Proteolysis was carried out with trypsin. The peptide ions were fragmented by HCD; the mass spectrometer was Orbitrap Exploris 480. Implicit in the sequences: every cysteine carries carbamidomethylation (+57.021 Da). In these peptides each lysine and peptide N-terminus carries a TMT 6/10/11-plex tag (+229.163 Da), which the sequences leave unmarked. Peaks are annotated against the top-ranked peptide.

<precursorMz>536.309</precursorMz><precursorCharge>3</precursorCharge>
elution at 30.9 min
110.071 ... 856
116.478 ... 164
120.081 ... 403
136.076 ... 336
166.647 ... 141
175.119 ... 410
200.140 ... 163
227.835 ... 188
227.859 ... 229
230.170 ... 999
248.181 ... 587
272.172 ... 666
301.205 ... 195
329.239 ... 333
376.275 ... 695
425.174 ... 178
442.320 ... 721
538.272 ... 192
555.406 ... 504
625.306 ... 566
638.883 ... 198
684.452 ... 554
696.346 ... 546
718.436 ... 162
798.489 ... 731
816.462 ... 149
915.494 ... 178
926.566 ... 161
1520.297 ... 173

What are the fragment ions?
175.119 is y1, 272.172 is y2, 538.272 is y4, 625.306 is y5, 696.346 is y6, 329.239 is b1, 442.320 is b2, 555.406 is b3, 684.452 is b4, 798.489 is b5, 110.071 is H immonium, 230.170 is tag ion

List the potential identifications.
VILENIASHEPR
Probability correct: 99%

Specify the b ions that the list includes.
b1, b2, b3, b4 and b5.

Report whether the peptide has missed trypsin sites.
No missed sites.

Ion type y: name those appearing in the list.
y1, y2, y4, y5 and y6.